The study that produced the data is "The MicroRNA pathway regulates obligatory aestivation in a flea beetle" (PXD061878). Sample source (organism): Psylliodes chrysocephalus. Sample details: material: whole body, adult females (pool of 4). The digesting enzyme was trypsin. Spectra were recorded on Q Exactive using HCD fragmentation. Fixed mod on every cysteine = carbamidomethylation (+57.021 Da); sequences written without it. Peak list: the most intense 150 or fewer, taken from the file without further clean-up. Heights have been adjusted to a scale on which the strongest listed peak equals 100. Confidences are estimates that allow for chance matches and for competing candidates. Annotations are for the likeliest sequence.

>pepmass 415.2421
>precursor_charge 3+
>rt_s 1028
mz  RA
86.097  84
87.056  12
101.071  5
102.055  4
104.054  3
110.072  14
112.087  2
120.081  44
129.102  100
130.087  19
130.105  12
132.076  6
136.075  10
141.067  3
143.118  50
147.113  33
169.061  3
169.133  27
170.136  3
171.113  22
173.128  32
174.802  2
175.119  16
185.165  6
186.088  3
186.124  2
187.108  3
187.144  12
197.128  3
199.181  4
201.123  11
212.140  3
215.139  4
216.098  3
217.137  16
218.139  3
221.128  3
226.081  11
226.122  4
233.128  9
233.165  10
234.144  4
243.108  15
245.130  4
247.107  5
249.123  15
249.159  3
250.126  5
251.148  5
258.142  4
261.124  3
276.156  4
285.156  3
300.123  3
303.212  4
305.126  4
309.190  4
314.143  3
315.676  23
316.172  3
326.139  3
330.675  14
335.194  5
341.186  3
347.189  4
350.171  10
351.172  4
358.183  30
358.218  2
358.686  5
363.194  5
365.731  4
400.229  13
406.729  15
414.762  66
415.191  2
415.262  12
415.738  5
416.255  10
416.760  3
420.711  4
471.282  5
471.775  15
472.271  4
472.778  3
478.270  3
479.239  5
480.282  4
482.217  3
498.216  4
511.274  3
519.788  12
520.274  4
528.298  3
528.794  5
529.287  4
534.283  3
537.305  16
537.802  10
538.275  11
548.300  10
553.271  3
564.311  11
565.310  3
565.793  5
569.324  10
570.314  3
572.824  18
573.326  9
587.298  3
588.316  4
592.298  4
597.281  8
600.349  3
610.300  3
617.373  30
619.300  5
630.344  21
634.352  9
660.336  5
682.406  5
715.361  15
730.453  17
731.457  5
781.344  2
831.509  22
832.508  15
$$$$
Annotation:
| m/z | ion |
|---|---|
| 175.119 | y1 +R |
| 303.212 | y2 +K |
| 617.373 | y5 +SNL |
| 309.190 | y5 2+ |
| 730.453 | y6 +L |
| 365.731 | y6 2+ |
| 831.509 | y7 +T |
| 480.282 | y8 2+ +Q |
| 537.305 | y9 2+ +N |
| 572.824 | y10 2+ +A |
| 171.113 | b2 +VA |
| 285.156 | b3 +N |
| 600.349 | y5-NH3 |
| 471.282 | y8-H2O 2+ |
| 471.775 | y8-NH3 2+ |
| 528.298 | y9-H2O 2+ |
| 528.794 | y9-NH3 2+ |
| 564.311 | y10-NH3 2+ |
| 143.118 | a2 |
| 314.143 | int(ANQ) |
| 415.191 | int(ANQT) |
| 86.097 | imm L/I |
| 87.056 | imm N |
| 101.071 | imm Q |
| 112.087 | imm R-NH3 |
| 537.802 | y9 2+ 13C |
| 573.326 | y10 2+ 13C |
| 731.457 | y6 13C |
| 832.508 | y7 13C |
Putative peptide: VANQTLSNLKR
Reliability: secure
PTMs: none | Formula: C52H94N18O17 | Calculated monoisotopic mass: 1242.7044 Da | Share of listed intensity explained: 30% | Cleavages seen: 8 of 10 | Taxon: Psylliodes chrysocephalus | Measured neutral mass: 1242.704 Da | Stretches of unproven order: S7-L9